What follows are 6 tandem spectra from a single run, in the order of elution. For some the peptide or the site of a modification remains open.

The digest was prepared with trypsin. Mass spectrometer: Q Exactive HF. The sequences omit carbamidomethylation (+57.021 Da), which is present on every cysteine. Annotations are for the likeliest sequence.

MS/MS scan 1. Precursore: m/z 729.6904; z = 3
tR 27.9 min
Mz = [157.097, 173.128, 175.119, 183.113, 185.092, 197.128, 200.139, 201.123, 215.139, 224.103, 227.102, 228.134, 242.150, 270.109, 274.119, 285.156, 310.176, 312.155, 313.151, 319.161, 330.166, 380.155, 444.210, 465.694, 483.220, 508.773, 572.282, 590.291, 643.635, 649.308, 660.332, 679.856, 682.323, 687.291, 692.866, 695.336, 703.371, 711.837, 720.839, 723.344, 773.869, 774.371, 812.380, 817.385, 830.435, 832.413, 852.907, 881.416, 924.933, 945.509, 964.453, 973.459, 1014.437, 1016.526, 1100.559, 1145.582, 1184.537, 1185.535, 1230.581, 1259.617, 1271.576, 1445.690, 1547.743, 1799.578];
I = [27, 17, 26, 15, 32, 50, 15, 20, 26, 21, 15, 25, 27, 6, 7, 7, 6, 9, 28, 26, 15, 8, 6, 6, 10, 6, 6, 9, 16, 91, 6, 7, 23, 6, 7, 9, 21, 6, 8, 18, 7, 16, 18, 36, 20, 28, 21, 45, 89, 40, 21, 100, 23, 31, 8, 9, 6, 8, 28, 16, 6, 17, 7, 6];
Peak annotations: y3 +GDK 319.161; y5 +RD 590.291; y6 +L 703.371; y7 +E 832.413; y8 +L 945.509; y9 +A 1016.526; y9++ 508.773; y10 +E 1145.582; y11 +N 1259.617; y13 +GE 1445.690; y13++ 723.344; y14++ +T 773.869; y15++ +S 817.385; y16++ +A 852.907; y17++ +G 881.416; y18++ +S 924.933; y19++ +P 973.459; y19+++ 649.308; b3 +AAV 242.150; y5-H2O 572.282; y19-H2O++ 964.453; int. PS-CO 157.097; int. PS 185.092; int. VP 197.128; int. PSGA 313.151
Suggested sequence: AAVPSGASTGENEALELRDGDK (confident, 99%)
Modified residues: none
Chemical formula: C89H147N27O37
Theoretical neutral mass: 2186.0451 Da
Mass error: +1.9 ppm
Explained intensity: 62%

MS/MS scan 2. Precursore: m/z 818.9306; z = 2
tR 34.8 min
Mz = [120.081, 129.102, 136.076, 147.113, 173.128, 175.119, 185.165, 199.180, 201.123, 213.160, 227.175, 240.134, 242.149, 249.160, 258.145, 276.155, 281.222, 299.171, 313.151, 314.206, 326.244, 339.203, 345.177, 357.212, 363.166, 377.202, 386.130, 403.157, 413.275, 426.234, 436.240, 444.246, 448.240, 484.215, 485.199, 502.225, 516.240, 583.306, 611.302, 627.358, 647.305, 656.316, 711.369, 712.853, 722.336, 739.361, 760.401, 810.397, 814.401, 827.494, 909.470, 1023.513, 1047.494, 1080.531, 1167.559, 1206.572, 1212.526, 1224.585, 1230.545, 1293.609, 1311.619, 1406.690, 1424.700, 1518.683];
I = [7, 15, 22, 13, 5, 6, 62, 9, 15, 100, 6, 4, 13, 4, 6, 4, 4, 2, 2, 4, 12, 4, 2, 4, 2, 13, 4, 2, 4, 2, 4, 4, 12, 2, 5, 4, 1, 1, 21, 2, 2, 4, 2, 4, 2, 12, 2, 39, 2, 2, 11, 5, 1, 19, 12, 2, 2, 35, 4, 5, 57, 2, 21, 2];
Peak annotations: y1 +K 147.113; y2 +E 276.155; y3 +T 377.202; y4 +A 448.240; y5 +Y 611.302; y6 +Q 739.361; y7 +A 810.397; y8 +V 909.470; y9 +N 1023.513; y10 +G 1080.531; y11 +S 1167.559; y12 +G 1224.585; y13 +S 1311.619; y13++ 656.316; y14 +I 1424.700; y14++ 712.853; b2 +VL 213.160; b3 +I 326.244; b4 +S 413.275; y1-H2O 129.102; y2-H2O 258.145; y6-NH3 722.336; y12-H2O 1206.572; y13-H2O 1293.609; y13-H2O++ 647.305; y14-H2O 1406.690; b8-NH3 711.369; a2 185.165; int. IS-CO 173.128; int. LI-CO 199.180; int. IS 201.123; int. LI 227.175; int. VAQ 299.171; int. LIS 314.206; int. ISGS 345.177; int. AQY 363.166; Imm-Y 136.076
Suggested sequence: VLISGSGNVAQYATEK (confident, 99%)
Modified residues: none
Chemical formula: C71H117N19O25
Theoretical neutral mass: 1635.8468 Da
Mass error: -0.1 ppm
Explained intensity: 85%

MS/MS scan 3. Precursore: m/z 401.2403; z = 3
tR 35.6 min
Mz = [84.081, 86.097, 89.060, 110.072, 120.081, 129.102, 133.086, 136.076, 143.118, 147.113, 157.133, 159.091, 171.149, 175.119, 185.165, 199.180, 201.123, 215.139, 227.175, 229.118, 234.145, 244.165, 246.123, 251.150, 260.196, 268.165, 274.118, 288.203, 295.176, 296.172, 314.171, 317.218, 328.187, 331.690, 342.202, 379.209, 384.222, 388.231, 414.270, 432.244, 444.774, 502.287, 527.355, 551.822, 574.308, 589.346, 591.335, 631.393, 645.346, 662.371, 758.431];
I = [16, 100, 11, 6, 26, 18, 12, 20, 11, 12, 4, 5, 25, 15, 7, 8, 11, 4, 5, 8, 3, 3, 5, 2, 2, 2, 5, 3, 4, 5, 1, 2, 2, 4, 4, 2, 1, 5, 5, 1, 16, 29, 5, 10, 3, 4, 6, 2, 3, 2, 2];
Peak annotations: y1 +R 175.119; y4 +PYR 591.335; y4++ 296.172; y5 +A 662.371; y5++ 331.690; y6++ +L 388.231; y7++ +L 444.774; y8++ +D 502.287; y9++ +V 551.822; b3 +VVD 314.171; y4-NH3 574.308; y5-NH3 645.346; y6-NH3 758.431; a2 171.149; int. LL-CO 199.180; int. DL-CO 201.123; int. LL 227.175; int. DL 229.118; int. VDL 328.187; int. DLL 342.202; Imm-L/I 86.097; Imm-Y 136.076
Suggested sequence: VVDLLAPYRR (confident, 98%)
Modified residues: none
Chemical formula: C55H92N16O14
Theoretical neutral mass: 1200.6979 Da
Mass error: +1.0 ppm
Explained intensity: 61%

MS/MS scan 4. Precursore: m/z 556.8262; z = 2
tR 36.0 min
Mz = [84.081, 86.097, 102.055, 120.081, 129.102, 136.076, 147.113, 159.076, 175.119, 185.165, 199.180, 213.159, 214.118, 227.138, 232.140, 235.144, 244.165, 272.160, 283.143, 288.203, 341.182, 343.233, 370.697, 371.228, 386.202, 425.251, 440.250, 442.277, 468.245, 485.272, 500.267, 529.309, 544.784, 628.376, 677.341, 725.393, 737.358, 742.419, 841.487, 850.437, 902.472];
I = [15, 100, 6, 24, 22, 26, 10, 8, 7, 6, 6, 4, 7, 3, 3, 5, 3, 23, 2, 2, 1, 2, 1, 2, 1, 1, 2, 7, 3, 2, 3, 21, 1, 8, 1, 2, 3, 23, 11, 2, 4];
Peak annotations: y1 +R 175.119; y2 +G 232.140; y4 +PI 442.277; y5 +S 529.309; y6 +V 628.376; y7 +N 742.419; b4 371.228; b5 +N 485.272; y4-NH3 425.251; y7-NH3 725.393; b5-NH3 468.245; a4 343.233; int. NV 214.118; Imm-L/I 86.097
Suggested sequence: SGILNVSPIGR (probable, 95%)
Modified residues: none
Chemical formula: C48H85N15O15
Theoretical neutral mass: 1111.6350 Da
Mass error: +2.6 ppm
Explained intensity: 49%

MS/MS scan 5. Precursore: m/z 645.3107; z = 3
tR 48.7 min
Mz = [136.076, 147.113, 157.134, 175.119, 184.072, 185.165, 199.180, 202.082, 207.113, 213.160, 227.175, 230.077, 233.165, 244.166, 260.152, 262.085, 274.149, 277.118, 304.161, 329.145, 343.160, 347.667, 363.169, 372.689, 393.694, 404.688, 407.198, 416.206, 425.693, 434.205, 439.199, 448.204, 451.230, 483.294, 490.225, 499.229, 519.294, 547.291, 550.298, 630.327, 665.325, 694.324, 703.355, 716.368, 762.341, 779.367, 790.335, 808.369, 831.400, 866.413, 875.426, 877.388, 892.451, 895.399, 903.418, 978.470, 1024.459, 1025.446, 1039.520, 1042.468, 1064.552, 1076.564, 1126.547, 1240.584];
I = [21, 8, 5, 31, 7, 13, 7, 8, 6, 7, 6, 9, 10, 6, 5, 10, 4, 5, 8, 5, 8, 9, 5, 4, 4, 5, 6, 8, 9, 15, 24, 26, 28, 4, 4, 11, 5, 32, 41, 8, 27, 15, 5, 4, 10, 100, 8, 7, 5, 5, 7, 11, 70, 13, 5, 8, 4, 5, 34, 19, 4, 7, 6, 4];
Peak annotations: y1 +R 175.119; y2 +E 304.161; y3 +F 451.230; y7 892.451; y8 +F 1039.520; y9 +S 1126.547; y15++ 903.418; b3 +KSM[Oxidation] 363.169; b7 808.369; b7++ 404.688; b8 +S 895.399; b8++ 448.204; b9 +F 1042.468; y3-NH3 434.205; y4-NH3 547.291; y4-NH3++ 274.149; y7-NH3 875.426; b8-CH4SO 831.400; b8-H2O 877.388; b8-H2O++ 439.199; b9-CH4SO 978.470; b9-H2O 1024.459; b9-NH3 1025.446; int. ND-CO 202.082; int. ND 230.077; int. M[Oxidation]N 262.085; int. FE 277.118; int. VND 329.145; int. NDL 343.160
Suggested sequence: KSM[Oxidation]NIMSSFVNDLFER (likely, 75%); or KSMNIM[Oxidation]SSFVNDLFER (unlikely, 20%)
The doubt is over which residue is modified.

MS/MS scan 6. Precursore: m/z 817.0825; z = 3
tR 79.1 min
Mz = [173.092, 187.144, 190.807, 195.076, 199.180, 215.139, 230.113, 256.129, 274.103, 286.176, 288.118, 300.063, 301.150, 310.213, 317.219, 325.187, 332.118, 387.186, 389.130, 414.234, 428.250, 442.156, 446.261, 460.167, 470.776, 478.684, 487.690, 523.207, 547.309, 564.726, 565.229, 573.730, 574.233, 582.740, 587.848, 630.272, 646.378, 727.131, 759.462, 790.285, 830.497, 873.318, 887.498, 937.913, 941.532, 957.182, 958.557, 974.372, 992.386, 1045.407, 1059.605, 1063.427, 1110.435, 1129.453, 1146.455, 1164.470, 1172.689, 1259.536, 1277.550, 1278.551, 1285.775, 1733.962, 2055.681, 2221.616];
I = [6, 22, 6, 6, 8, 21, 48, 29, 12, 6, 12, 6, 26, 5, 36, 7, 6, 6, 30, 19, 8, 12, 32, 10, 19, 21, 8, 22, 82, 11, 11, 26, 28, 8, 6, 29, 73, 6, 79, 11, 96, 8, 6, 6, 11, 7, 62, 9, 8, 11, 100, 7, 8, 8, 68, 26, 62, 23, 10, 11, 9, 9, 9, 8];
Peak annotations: y3 +GLK 317.219; y4 +E 446.261; y5 +T 547.309; y6 +V 646.378; y7 +I 759.462; y8 +A 830.497; y9 +Q 958.557; y10 +T 1059.605; y11 +L 1172.689; y12 +I 1285.775; b3 +TGD 274.103; b4 +D 389.130; b5 +A 460.167; b9 790.285; b11 +TT 992.386; b12 +A 1063.427; b13 +T 1164.470; b14 +I 1277.550; y4-H2O 428.250; y9-NH3 941.532; y9-H2O++ 470.776; b5-H2O 442.156; b10-H2O 873.318; b11-H2O 974.372; b12-H2O 1045.407; b13-H2O 1146.455; b14-H2O 1259.536; int. TA 173.092; int. TI-CO 187.144; int. TI 215.139; int. TQ 230.113; int. ATI 286.176; int. TEG 288.118; int. TQA 301.150; int. VTEG 387.186; int. LTQA 414.234; b14 M+1 1278.551
Suggested sequence: TGDDAGDGTTTATILTQAIVTEGLK (confident, 99%)
Modified residues: none
Chemical formula: C102H173N27O42
Theoretical neutral mass: 2448.2231 Da
Mass error: +1.0 ppm
Explained intensity: 78%